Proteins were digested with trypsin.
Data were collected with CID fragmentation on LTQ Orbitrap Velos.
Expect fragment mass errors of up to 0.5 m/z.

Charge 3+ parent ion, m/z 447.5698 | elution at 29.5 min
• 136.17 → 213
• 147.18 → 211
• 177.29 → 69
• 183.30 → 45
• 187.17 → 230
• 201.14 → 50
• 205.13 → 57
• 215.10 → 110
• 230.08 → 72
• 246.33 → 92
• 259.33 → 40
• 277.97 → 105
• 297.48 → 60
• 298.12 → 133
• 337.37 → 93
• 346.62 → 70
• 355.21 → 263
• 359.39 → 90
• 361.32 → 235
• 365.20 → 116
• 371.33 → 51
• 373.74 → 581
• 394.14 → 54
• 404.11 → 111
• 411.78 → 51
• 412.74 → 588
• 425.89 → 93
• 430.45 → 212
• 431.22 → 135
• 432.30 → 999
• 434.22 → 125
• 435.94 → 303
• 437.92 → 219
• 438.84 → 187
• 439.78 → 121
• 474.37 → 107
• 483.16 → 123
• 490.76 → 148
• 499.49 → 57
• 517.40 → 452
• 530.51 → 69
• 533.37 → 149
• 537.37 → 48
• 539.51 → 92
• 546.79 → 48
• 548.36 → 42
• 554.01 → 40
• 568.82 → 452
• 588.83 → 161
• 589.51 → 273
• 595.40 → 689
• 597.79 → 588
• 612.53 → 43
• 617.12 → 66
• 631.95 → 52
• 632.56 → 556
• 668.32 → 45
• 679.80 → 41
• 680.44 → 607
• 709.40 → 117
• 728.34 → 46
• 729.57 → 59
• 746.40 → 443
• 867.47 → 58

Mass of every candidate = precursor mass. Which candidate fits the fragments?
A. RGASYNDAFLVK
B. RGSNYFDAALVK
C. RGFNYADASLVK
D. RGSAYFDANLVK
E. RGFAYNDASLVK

E: RGFAYNDASLVK. In terms of matched b and y ions, the counts are 7 for A, 6 for B, 14 for C, 7 for D and 18 for E.

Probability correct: 0.99
Labelled peaks:
136.17 imm. Y
147.18 y1
246.33 y2
259.33 y5^2
298.12 b5^2
355.21 b6^2
359.39 y3
361.32 b3
373.74 y7^2
412.74 b7^2
432.30 b4
490.76 y9^2
517.40 y5
539.51 b10-H2O^2
548.36 b10^2
588.83 b11-H2O^2
595.40 b5
597.79 b11^2
632.56 y6
709.40 b6
746.40 y7